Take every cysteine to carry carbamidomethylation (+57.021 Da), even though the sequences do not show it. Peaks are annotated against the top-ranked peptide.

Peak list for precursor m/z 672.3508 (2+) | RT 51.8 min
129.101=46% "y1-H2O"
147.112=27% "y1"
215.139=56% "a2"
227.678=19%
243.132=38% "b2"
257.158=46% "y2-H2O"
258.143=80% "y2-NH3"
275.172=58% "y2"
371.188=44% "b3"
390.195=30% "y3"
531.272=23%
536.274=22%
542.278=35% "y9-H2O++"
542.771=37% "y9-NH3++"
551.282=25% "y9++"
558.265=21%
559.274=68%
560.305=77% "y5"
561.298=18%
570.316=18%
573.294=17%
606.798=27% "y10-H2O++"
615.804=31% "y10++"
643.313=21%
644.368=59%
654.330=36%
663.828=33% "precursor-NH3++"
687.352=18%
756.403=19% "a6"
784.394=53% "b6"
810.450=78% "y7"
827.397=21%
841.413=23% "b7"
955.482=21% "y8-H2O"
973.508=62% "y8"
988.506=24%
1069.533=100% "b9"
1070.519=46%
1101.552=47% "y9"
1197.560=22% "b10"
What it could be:
#1 LEQYHLGLDQK (confidence 99%)
Modifications: none
Formula: C60H94N16O19
Error: -0.8 ppm
Backbone bonds with an ion: 9 of 10
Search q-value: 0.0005
From protein: Beta-glucuronidase (GUSB, P08236)
Measured neutral mass: 1342.687 Da

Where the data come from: Organism: Homo sapiens. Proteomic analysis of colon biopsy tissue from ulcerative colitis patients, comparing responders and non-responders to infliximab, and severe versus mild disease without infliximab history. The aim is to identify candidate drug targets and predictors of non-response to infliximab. Sample conditions: material: colon biopsy tissue; clinical group: severe ulcerative colitis; treatment: none (no infliximab history). Proteins were proteolysed with trypsin. Data were collected with HCD fragmentation on Orbitrap Exploris 480.